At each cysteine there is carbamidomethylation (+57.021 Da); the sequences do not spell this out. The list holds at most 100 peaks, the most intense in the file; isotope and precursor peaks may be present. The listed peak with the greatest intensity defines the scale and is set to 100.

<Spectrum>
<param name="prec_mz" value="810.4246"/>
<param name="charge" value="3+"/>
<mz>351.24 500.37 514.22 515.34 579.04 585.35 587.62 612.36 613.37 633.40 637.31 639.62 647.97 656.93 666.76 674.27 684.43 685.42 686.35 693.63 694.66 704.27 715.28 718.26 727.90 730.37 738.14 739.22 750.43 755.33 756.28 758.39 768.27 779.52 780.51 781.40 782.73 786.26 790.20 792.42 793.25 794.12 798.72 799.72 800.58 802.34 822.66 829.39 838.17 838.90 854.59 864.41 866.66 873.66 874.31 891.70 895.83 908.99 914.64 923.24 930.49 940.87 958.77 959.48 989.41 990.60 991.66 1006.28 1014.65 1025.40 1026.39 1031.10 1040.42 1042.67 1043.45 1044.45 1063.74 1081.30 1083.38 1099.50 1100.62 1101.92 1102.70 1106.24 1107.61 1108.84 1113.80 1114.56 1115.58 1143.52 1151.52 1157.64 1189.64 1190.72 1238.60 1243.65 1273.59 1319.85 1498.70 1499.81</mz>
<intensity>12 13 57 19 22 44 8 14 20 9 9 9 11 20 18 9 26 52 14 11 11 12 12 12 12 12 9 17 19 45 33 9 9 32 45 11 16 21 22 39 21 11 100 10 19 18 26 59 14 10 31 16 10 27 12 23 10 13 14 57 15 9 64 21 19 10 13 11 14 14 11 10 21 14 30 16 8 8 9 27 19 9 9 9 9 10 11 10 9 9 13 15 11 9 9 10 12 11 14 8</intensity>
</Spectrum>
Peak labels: 958.77 [b20++] | 829.39 [b8] | 514.22 [y4] | 923.24 [b19++] | 755.33 [y7] | 585.35 [y5] | 779.52 [b16-H2O++] | 854.59 [y8] | 1043.45 [b10] | 1099.50 [y11] | 873.66 [b18++] | 684.43 [y6] | 750.43 [y15++] | 1100.62 [y11 iso1] | 1044.45 [b10 iso1] | 930.49 [b9] | 838.17 [b17++] | 1042.67 [y10] | 612.36 [b6-H2O] | 1273.59 [y13] | 351.24 [y3] | 694.66 [b14++] | 1113.80 [b22++] | 1243.65 [b12] | 738.14 [b15++] | 637.31 [y13++]
Candidates:
#1 VTSLNDAQTILSSGSTVAVAYFGK 99%
Mods: none
Theoretical neutral mass: 2428.2486 Da
Mass error: +1.4 ppm
Explained intensity: 37%
Cleavages seen: 15 of 23
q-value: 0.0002
From protein: protein disulfide-isomerase (KP509_28G042400, A0A8T2RDR5)
Neutral mass: 2428.252 Da
Residues whose order the peaks leave open: V1-Q8, G23-K24

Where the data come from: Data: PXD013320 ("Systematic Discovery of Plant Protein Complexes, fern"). Biological source: Ceratopteris richardii. Proteins were proteolysed with trypsin. The measurements were made on Orbitrap Fusion. Fragment masses are of low resolution, good to about 0.5 m/z.